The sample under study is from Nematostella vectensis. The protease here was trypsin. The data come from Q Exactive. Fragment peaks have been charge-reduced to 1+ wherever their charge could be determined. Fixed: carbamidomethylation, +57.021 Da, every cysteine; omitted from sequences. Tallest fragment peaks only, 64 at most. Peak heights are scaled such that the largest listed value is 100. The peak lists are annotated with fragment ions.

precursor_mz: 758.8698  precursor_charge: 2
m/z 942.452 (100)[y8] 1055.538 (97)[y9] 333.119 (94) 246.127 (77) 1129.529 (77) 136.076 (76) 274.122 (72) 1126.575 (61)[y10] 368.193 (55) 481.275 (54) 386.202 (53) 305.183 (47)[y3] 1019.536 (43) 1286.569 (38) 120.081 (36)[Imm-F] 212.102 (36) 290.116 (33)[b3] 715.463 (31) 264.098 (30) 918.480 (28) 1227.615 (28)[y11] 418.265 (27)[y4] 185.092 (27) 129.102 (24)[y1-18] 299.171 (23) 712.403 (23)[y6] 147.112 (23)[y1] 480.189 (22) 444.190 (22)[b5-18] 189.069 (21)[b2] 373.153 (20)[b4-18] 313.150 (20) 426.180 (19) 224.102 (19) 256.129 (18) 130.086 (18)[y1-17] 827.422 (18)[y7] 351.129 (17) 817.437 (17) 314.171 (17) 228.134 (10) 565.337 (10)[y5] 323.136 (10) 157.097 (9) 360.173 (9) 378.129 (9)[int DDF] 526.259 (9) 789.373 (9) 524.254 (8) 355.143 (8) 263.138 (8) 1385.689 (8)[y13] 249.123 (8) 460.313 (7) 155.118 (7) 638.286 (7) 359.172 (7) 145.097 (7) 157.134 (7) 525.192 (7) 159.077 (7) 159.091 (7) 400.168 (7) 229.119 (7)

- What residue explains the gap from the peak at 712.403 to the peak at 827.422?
  The interval measures 115.019 and matches aspartate (D), residue mass 115.027.

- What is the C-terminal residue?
  That is lysine (K).

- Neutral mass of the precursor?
  In daltons, 1515.725, from (m/z − 1.00728) × 2.

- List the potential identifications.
  #1 MGTTAIDDFFIGTK, 99%

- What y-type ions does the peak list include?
  y1, y3, y4, y5, y6, y7, y8, y9, y10, y11 and y13.

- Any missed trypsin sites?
  Count: 0.

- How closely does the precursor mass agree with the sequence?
  The calculated m/z comes out at 758.8712, for an error of -1.9 ppm.